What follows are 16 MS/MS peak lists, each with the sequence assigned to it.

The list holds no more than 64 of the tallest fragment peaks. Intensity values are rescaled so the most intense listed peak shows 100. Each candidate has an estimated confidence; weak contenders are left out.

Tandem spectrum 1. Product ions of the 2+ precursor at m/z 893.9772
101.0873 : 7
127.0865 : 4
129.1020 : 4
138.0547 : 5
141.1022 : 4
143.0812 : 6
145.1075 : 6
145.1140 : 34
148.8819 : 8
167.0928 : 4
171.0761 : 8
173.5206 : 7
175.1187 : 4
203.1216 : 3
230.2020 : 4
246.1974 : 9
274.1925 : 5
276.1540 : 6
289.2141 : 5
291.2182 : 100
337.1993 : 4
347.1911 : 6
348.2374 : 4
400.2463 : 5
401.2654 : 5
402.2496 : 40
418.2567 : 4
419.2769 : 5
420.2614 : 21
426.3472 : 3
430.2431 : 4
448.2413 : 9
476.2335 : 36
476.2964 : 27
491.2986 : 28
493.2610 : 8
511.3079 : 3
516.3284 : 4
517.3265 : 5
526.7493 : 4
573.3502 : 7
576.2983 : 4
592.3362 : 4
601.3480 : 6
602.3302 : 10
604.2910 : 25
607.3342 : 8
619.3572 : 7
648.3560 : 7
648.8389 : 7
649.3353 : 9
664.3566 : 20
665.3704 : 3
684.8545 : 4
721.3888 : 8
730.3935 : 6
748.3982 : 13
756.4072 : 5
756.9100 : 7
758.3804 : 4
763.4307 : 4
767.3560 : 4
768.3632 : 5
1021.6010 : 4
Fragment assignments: y1 +K(+144.10) (291.2182), y2 +E (420.2614), y3 +A (491.2986), y4 +Q (619.3572), y5 +E (748.3982), y7(2+) +YK(+144.10) (592.3362), y10(2+) +AEQ (756.4072), b1 +(+144.10)-M (276.1540), b2 +A (347.1911), b3 +E (476.2335), b4 +Q (604.2910), b5 +Y (767.3560), b8(2+) +K(+144.10)EQ (648.8389), y1-17 (274.1925), y2-18 (402.2496), y4-18 (601.3480), y4-17 (602.3302), y5-18 (730.3935), b7-17(2+) (576.2983), a3 (448.2413), b8(2+) M+1 (649.3353), y10(2+) M+1 (756.9100)
Suggested sequence: (+144.10)-MAEQYK(+144.10)EQAEK(+144.10)
Probability correct: 90%
Other possibilities: none

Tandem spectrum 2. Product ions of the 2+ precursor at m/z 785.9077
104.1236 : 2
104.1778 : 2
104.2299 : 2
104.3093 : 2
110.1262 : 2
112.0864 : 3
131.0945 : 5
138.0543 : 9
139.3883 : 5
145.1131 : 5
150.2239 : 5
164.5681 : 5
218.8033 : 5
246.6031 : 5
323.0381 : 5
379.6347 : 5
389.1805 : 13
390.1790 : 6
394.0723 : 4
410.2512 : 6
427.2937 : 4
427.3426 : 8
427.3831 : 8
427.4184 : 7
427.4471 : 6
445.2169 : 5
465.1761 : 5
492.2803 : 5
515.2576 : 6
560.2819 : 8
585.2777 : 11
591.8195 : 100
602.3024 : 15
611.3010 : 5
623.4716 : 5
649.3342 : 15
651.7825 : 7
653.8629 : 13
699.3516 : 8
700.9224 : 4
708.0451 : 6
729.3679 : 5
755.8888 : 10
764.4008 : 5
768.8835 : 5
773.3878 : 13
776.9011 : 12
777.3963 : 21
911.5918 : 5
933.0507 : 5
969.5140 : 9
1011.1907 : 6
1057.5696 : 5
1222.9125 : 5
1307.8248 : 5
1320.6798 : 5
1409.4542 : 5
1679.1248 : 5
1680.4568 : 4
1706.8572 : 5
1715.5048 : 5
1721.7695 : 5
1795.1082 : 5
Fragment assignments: y7 (773.3878), y9 +PV (969.5140), y11(2+) +GR (591.8195), y12(2+) +D (649.3342), b2 +(+144.10)-ED (389.1805), b4 +GR (602.3024), b5 +P (699.3516), y4-17 (515.2576), b4-17 (585.2777), p-18(2+) (776.9011), p-17(2+) (777.3963), internal GRPV (410.2512), imm R-17 (112.0864)
Suggested sequence: (+144.10)-EDGRPVPSGTQQR
Probability correct: 90%
Other possibilities: none

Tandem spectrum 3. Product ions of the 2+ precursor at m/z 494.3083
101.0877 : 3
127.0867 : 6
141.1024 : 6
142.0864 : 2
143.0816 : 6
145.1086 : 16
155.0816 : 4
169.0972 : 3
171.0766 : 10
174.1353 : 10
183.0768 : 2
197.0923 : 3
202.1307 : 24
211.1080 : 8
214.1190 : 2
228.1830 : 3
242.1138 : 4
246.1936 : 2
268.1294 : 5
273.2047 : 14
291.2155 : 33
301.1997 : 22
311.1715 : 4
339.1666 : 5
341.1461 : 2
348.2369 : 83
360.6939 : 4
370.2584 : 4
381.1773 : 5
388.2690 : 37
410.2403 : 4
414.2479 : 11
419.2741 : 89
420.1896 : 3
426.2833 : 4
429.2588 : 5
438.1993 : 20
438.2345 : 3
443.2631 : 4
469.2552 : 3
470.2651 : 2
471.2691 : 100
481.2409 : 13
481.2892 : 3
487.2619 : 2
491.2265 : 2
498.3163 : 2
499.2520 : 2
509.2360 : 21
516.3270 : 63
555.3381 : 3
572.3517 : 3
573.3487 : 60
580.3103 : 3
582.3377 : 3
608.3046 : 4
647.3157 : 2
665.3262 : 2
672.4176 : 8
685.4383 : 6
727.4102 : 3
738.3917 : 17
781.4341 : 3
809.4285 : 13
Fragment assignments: y1 +K(+144.10) (291.2155), y2 +P (388.2690), y5 +PSI (685.4383), b4 (487.2619), y1-18 (273.2047), y2-18 (370.2584), b4-18 (469.2552), b5-18 (582.3377), intact tag (145.1086)
Suggested sequence: (+144.10)-SAPSIPK(+144.10)
Probability correct: 90%
Other possibilities: none

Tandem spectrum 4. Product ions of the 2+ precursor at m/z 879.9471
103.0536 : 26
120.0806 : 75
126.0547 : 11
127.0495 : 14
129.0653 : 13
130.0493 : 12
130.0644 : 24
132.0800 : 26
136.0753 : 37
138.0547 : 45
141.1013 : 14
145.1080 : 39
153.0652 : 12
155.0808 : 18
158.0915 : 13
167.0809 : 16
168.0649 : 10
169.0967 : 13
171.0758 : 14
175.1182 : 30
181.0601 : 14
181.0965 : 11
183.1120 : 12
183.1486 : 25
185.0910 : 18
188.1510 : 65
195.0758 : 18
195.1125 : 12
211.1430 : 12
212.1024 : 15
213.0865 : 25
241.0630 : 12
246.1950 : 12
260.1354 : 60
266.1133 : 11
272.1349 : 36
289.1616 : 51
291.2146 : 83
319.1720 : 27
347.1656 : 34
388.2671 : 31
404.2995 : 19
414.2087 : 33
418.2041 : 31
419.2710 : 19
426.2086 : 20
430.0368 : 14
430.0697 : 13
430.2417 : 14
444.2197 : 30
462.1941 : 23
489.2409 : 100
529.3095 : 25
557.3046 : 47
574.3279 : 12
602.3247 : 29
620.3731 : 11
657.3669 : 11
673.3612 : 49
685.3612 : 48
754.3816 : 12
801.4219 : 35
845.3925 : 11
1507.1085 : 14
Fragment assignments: y1 +R (175.1182), y2 +N (289.1616), y3 +E (418.2041), y4 +A (489.2409), y5 +I (602.3247), y6 +A (673.3612), y7 +Q (801.4219), b1 +(+144.10)-D (260.1354), b2 +S (347.1656), b3 +P (444.2197), b4 +I (557.3046), b5 +Q (685.3612), b6 +C(+57.02) (845.3925), y1-17 (158.0915), y2-17 (272.1349), b3-18 (426.2086), a2 (319.1720), a4 (529.3095), a5 (657.3669), intact tag (145.1080)
Suggested sequence: (+144.10)-DSPIQC(+57.02)IQAIAENR
Probability correct: 99%
Other possibilities: none

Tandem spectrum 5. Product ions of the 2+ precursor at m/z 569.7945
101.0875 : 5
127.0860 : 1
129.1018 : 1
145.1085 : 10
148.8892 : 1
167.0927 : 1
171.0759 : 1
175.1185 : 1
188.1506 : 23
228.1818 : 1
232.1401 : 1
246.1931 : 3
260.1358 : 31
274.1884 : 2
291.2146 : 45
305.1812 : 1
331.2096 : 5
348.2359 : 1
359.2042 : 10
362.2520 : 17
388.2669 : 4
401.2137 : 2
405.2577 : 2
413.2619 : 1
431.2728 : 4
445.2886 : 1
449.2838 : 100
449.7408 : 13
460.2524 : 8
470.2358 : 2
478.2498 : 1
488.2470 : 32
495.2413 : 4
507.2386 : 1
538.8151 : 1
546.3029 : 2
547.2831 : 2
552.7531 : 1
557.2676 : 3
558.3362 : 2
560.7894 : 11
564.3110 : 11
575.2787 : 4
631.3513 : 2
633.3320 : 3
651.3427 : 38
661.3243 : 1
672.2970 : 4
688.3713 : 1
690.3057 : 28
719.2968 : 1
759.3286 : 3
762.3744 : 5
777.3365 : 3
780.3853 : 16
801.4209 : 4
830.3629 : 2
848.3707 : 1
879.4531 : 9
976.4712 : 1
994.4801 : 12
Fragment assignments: y1 +K(+144.10) (291.2146), y2 +A (362.2520), y3 +S (449.2838), y4 +D (564.3110), y5 +S (651.3427), y6 +E (780.3853), y7 +V (879.4531), b1 +(+144.10)-D (260.1358), b2 +V (359.2042), b3 +E (488.2470), b4 +S (575.2787), b5 +D (690.3057), b6 +S (777.3365), b7 +A (848.3707), y1-17 (274.1884), y3-18 (431.2728), y4-18 (546.3029), y4-17 (547.2831), y5-18 (633.3320), y6-18 (762.3744), b3-18 (470.2358), b4-18 (557.2676), b5-18 (672.2970), b6-18 (759.3286), b7-18 (830.3629), a1 (232.1401), a2 (331.2096), a3 (460.2524), p-18(2+) (560.7894), intact tag (145.1085)
Suggested sequence: (+144.10)-DVESDSAK(+144.10)
Probability correct: 99%
Other possibilities: none

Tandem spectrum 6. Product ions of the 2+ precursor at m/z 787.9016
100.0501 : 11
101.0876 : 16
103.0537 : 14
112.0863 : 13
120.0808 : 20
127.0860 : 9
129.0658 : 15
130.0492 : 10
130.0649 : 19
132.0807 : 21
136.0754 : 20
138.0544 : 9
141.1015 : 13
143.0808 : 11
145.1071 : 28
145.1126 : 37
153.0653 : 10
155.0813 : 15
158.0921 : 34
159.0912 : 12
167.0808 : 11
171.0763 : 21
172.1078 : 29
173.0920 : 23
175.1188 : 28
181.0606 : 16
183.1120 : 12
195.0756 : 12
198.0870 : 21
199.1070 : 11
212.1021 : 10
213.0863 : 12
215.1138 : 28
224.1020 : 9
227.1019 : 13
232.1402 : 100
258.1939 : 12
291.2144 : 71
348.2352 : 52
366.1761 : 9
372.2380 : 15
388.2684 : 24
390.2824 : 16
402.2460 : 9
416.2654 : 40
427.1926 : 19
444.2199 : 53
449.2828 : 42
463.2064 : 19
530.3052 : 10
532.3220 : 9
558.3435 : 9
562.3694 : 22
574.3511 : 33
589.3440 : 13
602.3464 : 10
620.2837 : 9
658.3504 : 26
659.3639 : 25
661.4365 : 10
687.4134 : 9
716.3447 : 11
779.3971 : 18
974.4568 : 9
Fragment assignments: y1 +R (175.1188), y2 +G (232.1402), y4 +PD (444.2199), y6 +TL (658.3504), b1 +(+144.10)-I (258.1939), b3 +TG (416.2654), b4 +W (602.3464), b5 +G (659.3639), y1-17 (158.0921), y2-17 (215.1138), y4-17 (427.1926), a3 (388.2684), a4 (574.3511), imm R-17 (112.0863), imm W (159.0912)
Suggested sequence: (+144.10)-ITGWGEETLPDGR
Probability correct: 99%
Other possibilities: none

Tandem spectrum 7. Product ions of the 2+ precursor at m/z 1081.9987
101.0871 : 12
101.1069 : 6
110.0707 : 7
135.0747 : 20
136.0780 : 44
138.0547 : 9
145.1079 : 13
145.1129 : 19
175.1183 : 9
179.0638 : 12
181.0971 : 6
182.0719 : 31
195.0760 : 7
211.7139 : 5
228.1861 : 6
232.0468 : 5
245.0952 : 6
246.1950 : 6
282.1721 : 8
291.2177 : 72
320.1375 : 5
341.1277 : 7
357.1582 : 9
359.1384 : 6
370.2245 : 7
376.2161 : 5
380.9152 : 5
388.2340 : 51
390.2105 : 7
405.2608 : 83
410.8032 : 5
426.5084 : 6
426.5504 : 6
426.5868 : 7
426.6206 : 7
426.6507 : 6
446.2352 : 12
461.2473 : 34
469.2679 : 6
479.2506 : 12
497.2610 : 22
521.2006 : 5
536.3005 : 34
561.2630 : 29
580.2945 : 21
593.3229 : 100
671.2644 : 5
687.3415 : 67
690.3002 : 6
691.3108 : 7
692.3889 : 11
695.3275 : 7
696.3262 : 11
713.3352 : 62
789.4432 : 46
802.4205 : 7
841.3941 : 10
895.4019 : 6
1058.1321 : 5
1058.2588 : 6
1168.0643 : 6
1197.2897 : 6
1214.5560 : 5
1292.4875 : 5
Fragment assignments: y1 +K(+144.10) (291.2177), y2 +N (405.2608), y3 +M (536.3005), y4 +G (593.3229), y5 +V (692.3889), y6 +P (789.4432), b1 +(+144.10)-H (282.1721), b3 +SQ (497.2610), b5 +TD (713.3352), b6 +Q (841.3941), y2-17 (388.2340), b3-18 (479.2506), b4-18 (580.2945), b5-18 (695.3275), a3 (469.2679), internal PM(+15.99) (245.0952), internal C(+57.02)PV (357.1582), imm H (110.0707)
Suggested sequence: (+144.10)-HSQTDQEPM(+15.99)C(+57.02)PVGMNK(+144.10)
Probability correct: 99%
Other possibilities: none

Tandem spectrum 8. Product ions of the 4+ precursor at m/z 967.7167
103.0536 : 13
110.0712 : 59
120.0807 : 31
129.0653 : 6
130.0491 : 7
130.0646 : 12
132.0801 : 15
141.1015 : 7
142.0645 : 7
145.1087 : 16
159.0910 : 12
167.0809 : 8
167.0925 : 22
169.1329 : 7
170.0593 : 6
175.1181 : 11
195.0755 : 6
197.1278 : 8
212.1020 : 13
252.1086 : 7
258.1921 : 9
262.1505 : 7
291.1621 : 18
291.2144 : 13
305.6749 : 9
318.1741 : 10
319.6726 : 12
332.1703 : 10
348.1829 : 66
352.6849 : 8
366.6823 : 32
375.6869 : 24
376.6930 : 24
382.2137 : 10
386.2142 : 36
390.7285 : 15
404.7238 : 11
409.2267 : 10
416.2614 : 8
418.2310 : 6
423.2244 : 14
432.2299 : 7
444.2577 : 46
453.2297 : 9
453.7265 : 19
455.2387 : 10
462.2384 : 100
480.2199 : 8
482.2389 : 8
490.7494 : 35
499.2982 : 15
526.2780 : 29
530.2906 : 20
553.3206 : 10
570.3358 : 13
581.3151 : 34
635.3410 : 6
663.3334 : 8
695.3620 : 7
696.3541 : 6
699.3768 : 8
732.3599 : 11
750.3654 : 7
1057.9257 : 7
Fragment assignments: y1 +R (175.1181), y3 +PN (386.2142), y4 +L (499.2982), y5 +A (570.3358), y6 +E (699.3768), b2 +(+144.10)-YF (455.2387), b3 +A (526.2780), b4 +H (663.3334), b4(2+) (332.1703), b5 +S (750.3654), b5(2+) (375.6869), b6(2+) +I (432.2299), b5-18 (732.3599), b5-18(2+) (366.6823), b6-18(2+) (423.2244), b8-18(2+) (530.2906), a4 (635.3410), imm H (110.0712), imm F (120.0807), imm W (159.0910), intact tag (145.1087)
Suggested sequence: (+144.10)-YFAHSILTVSEEEWNTGETYTC(+57.02)VVAHEALPNR
Probability correct: 90%
Other possibilities: none

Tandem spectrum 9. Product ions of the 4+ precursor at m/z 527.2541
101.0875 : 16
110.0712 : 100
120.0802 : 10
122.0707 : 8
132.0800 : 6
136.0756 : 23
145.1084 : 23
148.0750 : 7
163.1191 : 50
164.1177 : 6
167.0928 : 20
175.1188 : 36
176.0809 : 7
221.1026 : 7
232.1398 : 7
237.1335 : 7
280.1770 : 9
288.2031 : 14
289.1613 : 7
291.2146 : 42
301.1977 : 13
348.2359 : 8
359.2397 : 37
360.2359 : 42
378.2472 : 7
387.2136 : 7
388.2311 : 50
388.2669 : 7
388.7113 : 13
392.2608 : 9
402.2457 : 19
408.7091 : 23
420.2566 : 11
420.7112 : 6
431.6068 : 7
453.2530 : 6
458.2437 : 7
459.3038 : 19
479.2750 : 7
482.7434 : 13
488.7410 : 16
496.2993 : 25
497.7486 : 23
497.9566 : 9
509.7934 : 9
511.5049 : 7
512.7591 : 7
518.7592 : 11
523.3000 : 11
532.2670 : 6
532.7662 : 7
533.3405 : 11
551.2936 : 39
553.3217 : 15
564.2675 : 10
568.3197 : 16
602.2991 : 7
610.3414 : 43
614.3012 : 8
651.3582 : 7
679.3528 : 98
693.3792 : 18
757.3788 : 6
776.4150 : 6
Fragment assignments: y1 +R (175.1188), y2 +I (288.2031), y3 +A (359.2397), y4 +H (496.2993), y5 +G (553.3217), y6 +G (610.3414), y7 +M(+15.99) (757.3788), b1 +(+144.10)-S (232.1398), b2 +G (289.1613), b3 +V (388.2311), b4 +Y (551.2936), b5 +Q (679.3528), b6(2+) +H (408.7091), b7(2+) +V (458.2437), y4-17 (479.2750), y7-64 (693.3792), a3 (360.2359), a4 (523.3000), a5 (651.3582), internal HV (237.1335), imm H (110.0712), imm Y (136.0756), intact tag (145.1084)
Suggested sequence: (+144.10)-SGVYQHVTGEM(+15.99)M(+15.99)GGHAIR
Probability correct: 99%
Other possibilities: none

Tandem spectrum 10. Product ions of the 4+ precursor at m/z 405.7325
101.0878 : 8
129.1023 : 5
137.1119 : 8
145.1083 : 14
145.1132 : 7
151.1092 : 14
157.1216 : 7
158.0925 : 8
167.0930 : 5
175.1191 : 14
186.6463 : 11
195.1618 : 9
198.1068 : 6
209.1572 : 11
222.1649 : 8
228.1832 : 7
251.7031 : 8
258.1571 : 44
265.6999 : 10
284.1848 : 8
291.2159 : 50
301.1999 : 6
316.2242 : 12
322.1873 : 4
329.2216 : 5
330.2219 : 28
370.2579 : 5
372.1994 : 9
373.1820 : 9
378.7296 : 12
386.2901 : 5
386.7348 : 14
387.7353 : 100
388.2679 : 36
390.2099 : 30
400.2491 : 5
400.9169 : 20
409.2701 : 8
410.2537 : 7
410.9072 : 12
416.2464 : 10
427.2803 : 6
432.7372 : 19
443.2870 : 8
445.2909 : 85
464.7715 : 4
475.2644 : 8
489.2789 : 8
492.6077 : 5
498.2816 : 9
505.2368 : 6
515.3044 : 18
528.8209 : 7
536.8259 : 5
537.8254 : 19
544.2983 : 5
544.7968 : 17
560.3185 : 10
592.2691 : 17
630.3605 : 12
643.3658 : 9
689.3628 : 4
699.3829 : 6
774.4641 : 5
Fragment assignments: y1 +R (175.1191), y3 +QS (390.2099), y4 +D (505.2368), y5 +S (592.2691), y6(2+) +K(+144.10) (432.7372), y7(2+) +L (489.2789), b1(2+) +(+144.10)-R (151.1092), b3 +VD (515.3044), b3(2+) (258.1571), b4 +Q (643.3658), b4(2+) (322.1873), b5(2+) +L (378.7296), b8(3+) +K(+144.10)SD (410.9072), y1-17 (158.0925), y3-18 (372.1994), y3-17 (373.1820), y8-18(2+) (544.2983), y8-17(2+) (544.7968), b3-17 (498.2816), internal K(+144.10)SD (475.2644), intact tag (145.1083)
Suggested sequence: (+144.10)-RVDQLK(+144.10)SDQSR
Probability correct: 99%
Other possibilities: none

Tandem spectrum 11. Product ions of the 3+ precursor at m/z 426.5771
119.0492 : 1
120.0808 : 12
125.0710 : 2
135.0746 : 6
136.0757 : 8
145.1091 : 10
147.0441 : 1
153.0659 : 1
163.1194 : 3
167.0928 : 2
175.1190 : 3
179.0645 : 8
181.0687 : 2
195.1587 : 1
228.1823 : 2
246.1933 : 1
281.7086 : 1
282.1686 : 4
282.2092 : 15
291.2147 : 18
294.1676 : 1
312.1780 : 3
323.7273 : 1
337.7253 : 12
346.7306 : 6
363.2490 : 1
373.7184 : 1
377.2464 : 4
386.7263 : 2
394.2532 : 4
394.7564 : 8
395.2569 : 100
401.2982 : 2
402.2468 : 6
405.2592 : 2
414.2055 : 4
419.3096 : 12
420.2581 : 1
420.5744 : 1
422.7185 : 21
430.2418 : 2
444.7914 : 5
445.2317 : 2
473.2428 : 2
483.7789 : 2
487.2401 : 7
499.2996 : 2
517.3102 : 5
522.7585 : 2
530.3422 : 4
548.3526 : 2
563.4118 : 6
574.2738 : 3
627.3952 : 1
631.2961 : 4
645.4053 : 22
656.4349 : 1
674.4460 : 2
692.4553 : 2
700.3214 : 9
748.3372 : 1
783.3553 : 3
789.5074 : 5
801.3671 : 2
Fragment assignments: y1 +R (175.1190), y2 +H (312.1780), y6 (748.3372), b4 (674.4460), b4(2+) (337.7253), b6(2+) +YE (483.7789), y2-18 (294.1676), b4-18 (656.4349), p-18(3+) (420.5744), imm Y (136.0757), intact tag (145.1091)
Suggested sequence: (+144.10)-K(+144.10)LGSYEHR
Probability correct: 90%
Other possibilities: none

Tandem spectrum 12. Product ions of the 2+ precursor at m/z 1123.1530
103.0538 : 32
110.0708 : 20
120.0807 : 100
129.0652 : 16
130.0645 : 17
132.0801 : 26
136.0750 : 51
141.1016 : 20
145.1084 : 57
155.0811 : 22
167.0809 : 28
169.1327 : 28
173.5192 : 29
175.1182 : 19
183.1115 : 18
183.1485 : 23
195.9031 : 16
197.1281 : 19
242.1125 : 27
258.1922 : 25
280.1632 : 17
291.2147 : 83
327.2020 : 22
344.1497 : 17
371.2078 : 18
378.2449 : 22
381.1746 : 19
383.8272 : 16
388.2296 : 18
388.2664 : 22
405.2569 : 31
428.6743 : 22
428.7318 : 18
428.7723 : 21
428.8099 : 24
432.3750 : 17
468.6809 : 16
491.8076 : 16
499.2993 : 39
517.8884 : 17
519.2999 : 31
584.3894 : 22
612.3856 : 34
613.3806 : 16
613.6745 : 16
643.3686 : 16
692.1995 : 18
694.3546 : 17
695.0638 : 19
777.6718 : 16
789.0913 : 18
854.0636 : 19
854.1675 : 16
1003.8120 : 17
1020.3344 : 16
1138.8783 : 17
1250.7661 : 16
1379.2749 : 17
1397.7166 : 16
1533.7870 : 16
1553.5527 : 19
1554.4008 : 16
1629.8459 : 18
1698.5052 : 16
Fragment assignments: y1 +K(+144.10) (291.2147), y2 +N (405.2569), y3 +N (519.2999), b1 +(+144.10)-L (258.1922), b4 +PSG (499.2993), b5 +L (612.3856), y2-17 (388.2296), a5 (584.3894), internal PSG (242.1125), imm Y (136.0750), intact tag (145.1084)
Suggested sequence: (+144.10)-LPSGLPVSLLTLYLDNNK(+144.10)
Probability correct: 90%
Other possibilities: none

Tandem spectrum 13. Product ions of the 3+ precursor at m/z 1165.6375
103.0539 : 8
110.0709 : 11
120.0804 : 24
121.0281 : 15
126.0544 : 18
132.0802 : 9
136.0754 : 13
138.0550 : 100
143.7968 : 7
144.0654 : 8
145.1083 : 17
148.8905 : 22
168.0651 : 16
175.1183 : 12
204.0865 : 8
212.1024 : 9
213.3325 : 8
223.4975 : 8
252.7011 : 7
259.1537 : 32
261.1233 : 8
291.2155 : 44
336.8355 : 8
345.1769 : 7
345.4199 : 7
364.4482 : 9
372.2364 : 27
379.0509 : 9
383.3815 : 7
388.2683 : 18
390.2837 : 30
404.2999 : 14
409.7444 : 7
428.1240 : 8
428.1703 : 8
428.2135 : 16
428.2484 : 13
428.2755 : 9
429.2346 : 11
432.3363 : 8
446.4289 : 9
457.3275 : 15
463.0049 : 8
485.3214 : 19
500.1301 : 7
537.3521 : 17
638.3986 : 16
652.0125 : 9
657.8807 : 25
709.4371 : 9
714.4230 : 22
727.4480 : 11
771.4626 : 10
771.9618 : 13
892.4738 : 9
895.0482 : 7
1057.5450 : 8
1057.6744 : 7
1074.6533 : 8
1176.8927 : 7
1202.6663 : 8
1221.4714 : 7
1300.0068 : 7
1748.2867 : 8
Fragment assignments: y1 +K(+144.10) (291.2155), y2 +V (390.2837), y3 +F (537.3521), y4 +T (638.3986), y5 +A (709.4371), b1 +(+144.10)-N (259.1537), b2 +I (372.2364), b3 +I (485.3214), b5 +LE (727.4480), b9(2+) (657.8807), b10(2+) +I (714.4230), a3 (457.3275), imm F (120.0804), imm Y (136.0754), intact tag (145.1083)
Suggested sequence: (+144.10)-NIILEEGK(+144.10)EILVGDVGQTVDDPYATFVK(+144.10)
Probability correct: 90%
Other possibilities: none

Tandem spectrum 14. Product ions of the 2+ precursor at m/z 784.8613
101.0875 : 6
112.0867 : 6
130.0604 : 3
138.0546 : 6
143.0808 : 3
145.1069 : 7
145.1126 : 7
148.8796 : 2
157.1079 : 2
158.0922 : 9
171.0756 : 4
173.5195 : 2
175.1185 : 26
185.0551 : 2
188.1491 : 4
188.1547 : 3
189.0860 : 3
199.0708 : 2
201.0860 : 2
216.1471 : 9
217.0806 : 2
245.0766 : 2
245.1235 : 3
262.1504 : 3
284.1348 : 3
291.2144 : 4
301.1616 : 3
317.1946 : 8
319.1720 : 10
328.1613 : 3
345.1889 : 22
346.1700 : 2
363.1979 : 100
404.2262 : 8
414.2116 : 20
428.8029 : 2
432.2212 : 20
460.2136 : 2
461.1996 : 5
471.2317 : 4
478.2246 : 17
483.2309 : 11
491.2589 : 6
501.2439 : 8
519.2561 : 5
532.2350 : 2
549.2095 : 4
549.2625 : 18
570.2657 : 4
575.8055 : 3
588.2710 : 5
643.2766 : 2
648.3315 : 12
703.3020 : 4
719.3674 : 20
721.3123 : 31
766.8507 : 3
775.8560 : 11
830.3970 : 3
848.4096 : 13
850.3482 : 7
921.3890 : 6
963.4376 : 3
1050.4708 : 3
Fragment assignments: y1 +R (175.1185), y2 +S (262.1504), y3 +T (363.1979), y4 +D (478.2246), y5 +A (549.2625), y6 +V (648.3315), y7 +A (719.3674), y8 +E (848.4096), y9 +D (963.4376), y10 +S (1050.4708), b1 +(+144.10)-A (216.1471), b2 +E (345.1889), b3 +S (432.2212), b4 +S (519.2561), b6 +SD (721.3123), b7 +E (850.3482), b8 +A (921.3890), y1-18 (157.1079), y1-17 (158.0922), y2-17 (245.1235), y3-17 (346.1700), y4-18 (460.2136), y4-17 (461.1996), y5-17 (532.2350), y8-18 (830.3970), b3-18 (414.2116), b4-18 (501.2439), b5-18 (588.2710), b6-18 (703.3020), a1 (188.1491), a2 (317.1946), a3 (404.2262), a4 (491.2589), p-18(2+) (775.8560), internal TS-18 (171.0756), internal TS (189.0860), internal ES-18 (199.0708), internal EA (201.0860), internal ES (217.0806), internal DE (245.0766), imm R-17 (112.0867)
Suggested sequence: (+144.10)-AESSSDEAVADTSR
Probability correct: 99%
Other possibilities: none

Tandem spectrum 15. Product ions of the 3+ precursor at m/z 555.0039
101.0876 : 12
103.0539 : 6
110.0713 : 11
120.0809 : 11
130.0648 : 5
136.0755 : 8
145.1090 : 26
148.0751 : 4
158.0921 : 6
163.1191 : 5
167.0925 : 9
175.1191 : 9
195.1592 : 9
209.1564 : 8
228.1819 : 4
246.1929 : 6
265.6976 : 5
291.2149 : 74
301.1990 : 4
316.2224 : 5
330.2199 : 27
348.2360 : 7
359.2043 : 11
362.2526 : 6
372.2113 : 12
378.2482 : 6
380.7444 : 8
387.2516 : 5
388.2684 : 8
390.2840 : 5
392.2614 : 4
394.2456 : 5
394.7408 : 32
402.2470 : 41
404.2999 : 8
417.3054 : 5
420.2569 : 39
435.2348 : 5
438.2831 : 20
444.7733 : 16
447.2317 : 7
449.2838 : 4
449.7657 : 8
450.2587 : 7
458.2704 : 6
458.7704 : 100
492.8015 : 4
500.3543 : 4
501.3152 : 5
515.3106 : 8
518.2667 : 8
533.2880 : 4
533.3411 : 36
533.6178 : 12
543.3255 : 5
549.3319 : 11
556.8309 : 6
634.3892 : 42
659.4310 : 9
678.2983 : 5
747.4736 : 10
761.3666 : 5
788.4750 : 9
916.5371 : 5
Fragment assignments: y1 +K(+144.10) (291.2149), y2 +E (420.2569), y3 +L (533.3411), y4 +T (634.3892), y5 +L (747.4736), b1 +(+144.10)-K(+144.10) (417.3054), b1(2+) (209.1564), b2(2+) +I (265.6976), b3 +E (659.4310), b3(2+) (330.2199), b4 +E (788.4750), b4(2+) (394.7408), b5 +Q (916.5371), b5(2+) (458.7704), b6(2+) +L (515.3106), y2-18 (402.2470), b5-18(2+) (449.7657), b5-17(2+) (450.2587), b7-18(2+) (556.8309), p-17(3+) (549.3319), intact tag (145.1090)
Suggested sequence: (+144.10)-K(+144.10)IEEQLTLEK(+144.10)
Probability correct: 99%
Other possibilities: none

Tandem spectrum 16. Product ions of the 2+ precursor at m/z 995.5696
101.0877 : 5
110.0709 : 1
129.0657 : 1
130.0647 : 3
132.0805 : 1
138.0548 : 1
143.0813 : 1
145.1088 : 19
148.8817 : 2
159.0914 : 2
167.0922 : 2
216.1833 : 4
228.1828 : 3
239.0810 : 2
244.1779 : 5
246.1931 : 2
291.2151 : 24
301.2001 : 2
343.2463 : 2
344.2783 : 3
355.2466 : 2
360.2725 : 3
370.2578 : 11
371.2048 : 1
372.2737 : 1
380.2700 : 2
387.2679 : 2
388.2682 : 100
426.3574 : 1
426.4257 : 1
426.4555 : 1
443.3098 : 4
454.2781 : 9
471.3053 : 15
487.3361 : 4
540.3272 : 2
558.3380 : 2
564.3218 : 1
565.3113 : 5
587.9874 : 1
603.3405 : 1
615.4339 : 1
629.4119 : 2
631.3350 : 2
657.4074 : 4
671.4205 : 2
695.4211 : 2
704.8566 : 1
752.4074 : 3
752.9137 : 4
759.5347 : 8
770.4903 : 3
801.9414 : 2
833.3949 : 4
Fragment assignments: y1 +K(+144.10) (291.2151), y2 +P (388.2682), y3 +V (487.3361), y4 +K(+144.10) (759.5347), b1 +(+144.10)-V (244.1779), b2 +V (343.2463), b3 +Q (471.3053), b4 +C(+57.02) (631.3350), b6 +SD (833.3949), b11(2+) (752.4074), b12(2+) +V (801.9414), y2-18 (370.2578), b3-17 (454.2781), a1 (216.1833), a3 (443.3098), a4 (603.3405), internal K(+144.10)V-28 (344.2783), internal K(+144.10)V (372.2737), internal GLDK(+144.10) (558.3380), intact tag (145.1088), b11(2+) M+1 (752.9137)
Suggested sequence: (+144.10)-VVQC(+57.02)SDLGLDK(+144.10)VPK(+144.10)
Probability correct: 99%
Other possibilities: none

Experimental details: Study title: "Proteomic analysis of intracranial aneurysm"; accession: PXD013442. Sample species: Homo sapiens. The study examines the proteomic basis of intracranial aneurysm formation, rupture and subsequent cerebral vasospasm. Pooled brain vessel tissue and serum from three patient subgroups with intracranial aneurysm and a control group without cerebrovascular disorder were compared by iTRAQ labelling, with each run holding all four groups. Conditions of this sample: material: brain vessel tissue; groups in itraq mix: control and three intracranial aneurysm subgroups (pooled). Proteins were digested with trypsin. Note that the data were acquired on LTQ Orbitrap with HCD fragmentation.